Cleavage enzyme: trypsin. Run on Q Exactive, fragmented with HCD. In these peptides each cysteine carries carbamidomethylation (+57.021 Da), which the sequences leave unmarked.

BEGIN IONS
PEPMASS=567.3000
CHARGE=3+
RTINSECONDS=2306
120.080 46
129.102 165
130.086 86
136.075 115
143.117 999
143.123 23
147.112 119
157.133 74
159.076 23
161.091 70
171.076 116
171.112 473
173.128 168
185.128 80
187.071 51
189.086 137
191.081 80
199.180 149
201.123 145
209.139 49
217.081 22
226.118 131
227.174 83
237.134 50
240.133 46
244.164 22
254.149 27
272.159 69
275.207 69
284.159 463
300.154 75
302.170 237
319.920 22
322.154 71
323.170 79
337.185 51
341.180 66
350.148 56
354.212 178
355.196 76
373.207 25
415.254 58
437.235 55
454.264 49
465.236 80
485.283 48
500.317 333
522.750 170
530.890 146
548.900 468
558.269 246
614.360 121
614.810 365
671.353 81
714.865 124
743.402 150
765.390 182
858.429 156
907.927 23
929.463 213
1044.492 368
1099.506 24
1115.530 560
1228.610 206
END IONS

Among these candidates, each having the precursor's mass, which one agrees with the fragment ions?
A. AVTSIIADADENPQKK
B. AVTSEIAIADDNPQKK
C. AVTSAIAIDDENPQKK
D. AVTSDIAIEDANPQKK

A
Counting the matched b and y ions gives 19 for A, 9 for B, 11 for C and 11 for D.

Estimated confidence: high, 99%
Labelled peaks:
129.10 y1-H2O
130.09 y1-NH3
143.12 a2
147.11 y1
157.13 IA-CO internal
159.08 AD-CO internal
161.09 TS-CO internal
171.08 TS-H2O internal
171.11 b2
173.13 VT-CO internal
185.13 IA internal
187.07 AD internal
189.09 TS internal
199.18 II-CO internal
201.12 VT internal
226.12 PQ internal
227.17 II internal
244.16 a3
254.15 b3-H2O
272.16 b3
275.21 y2
284.16 TSI-H2O internal
300.15 IAD internal
302.17 TSI internal
341.18 b4-H2O
354.21 PQK internal
415.25 TSII internal
454.26 b5-H2O
465.24 y8(2+)
500.32 y4
522.75 y9(2+)
558.27 y10(2+)
614.36 y5
614.81 y11(2+)
671.35 y12(2+)
714.87 y13(2+)
743.40 y6
765.39 y14(2+)
858.43 y7
929.46 y8
1044.49 y9
1115.53 y10
1228.61 y11